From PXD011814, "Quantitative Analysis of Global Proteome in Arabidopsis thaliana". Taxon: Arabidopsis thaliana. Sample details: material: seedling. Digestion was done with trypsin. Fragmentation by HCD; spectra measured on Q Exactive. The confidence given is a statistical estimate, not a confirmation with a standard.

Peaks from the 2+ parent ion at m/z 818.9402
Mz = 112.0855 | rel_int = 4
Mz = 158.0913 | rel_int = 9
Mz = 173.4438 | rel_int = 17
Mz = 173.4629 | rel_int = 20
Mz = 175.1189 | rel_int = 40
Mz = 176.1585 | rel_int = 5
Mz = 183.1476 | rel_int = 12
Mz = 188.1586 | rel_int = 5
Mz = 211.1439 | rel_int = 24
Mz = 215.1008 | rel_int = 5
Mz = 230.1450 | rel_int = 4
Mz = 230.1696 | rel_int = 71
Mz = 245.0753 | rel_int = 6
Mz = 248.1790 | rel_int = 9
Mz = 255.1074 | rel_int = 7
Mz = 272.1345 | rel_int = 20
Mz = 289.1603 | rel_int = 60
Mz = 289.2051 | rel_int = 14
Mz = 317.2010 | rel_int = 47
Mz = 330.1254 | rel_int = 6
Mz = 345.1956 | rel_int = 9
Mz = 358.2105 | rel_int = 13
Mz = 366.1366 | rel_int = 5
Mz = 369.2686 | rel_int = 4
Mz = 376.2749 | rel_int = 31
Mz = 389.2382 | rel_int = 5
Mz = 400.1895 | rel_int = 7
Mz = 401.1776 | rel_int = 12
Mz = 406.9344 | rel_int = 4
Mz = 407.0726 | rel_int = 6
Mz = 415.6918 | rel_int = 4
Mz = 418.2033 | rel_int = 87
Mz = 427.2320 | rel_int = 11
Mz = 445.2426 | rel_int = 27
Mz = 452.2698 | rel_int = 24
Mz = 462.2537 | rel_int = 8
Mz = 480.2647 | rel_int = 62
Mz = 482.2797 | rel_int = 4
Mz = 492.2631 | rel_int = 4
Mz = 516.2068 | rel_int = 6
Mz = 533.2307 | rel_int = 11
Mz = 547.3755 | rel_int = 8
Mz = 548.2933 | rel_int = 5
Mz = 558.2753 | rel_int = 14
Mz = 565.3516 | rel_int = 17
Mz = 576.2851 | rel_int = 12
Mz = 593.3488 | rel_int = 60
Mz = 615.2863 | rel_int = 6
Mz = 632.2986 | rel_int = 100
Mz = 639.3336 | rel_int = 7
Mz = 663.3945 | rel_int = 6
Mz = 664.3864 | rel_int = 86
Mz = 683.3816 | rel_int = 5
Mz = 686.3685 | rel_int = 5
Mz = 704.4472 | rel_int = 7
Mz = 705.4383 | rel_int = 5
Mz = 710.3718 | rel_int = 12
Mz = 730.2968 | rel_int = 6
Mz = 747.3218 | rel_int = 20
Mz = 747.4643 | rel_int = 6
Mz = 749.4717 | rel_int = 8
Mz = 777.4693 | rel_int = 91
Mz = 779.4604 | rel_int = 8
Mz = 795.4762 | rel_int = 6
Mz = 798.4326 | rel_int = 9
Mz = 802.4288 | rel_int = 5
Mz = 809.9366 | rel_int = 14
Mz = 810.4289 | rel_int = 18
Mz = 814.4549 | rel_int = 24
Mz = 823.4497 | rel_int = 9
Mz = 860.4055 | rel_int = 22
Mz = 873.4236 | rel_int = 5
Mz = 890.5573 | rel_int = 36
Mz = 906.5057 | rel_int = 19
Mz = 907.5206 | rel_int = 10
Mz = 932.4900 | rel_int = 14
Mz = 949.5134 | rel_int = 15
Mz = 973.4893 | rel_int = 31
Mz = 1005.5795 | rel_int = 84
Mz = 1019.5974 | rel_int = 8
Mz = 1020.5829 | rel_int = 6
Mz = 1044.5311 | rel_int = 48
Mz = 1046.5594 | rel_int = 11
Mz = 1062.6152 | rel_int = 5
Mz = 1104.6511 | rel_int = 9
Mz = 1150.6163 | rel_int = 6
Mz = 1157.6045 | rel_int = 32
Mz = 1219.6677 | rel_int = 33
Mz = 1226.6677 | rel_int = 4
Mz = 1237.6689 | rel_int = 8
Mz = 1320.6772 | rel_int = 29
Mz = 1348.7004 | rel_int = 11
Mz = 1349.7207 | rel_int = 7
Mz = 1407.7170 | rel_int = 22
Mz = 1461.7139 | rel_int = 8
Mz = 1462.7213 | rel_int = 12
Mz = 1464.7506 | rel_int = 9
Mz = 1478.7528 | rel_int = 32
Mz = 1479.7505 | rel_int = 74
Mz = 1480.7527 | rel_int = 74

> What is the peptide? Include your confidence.
[TMT6plex]-SYLALIDVDENR 0.99

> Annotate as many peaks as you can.
112.0855 is imm R-NH3 | 158.0913 is y(1)-NH3 | 175.1189 is y(1) | 215.1008 is int DV | 230.1696 is cleaved tag | 245.0753 is int DE | 272.1345 is y(2)-NH3 | 289.1603 is y(2) | 289.2051 is a(1) | 317.2010 is b(1) | 400.1895 is y(3)-H2O | 401.1776 is y(3)-NH3 | 418.2033 is y(3) | 452.2698 is a(2) | 462.2537 is b(2)-H2O | 480.2647 is b(2) | 516.2068 is y(4)-NH3 | 533.2307 is y(4) | 565.3516 is a(3) | 593.3488 is b(3) | 632.2986 is y(5) | 664.3864 is b(4) | 730.2968 is y(6)-NH3 | 747.3218 is y(6) | 749.4717 is a(5) | 777.4693 is b(5) | 809.9366 is precursor-H2O(2+) | 810.4289 is precursor-NH3(2+) | 860.4055 is y(7) | 890.5573 is b(6) | 973.4893 is y(8) | 1005.5795 is b(7) | 1044.5311 is y(9) | 1104.6511 is b(8) | 1157.6045 is y(10) | 1219.6677 is b(9) | 1320.6772 is y(11)
Another precursor seems to contribute: [TMT6plex]-DFFALPPEDK[TMT6plex], charge 2, m/z 818.95; its peaks: 376.2749 is y(1) | 492.2631 is b(2) | 639.3336 is b(3) | 710.3718 is b(4) | 814.4549 is y(5) | 823.4497 is b(5)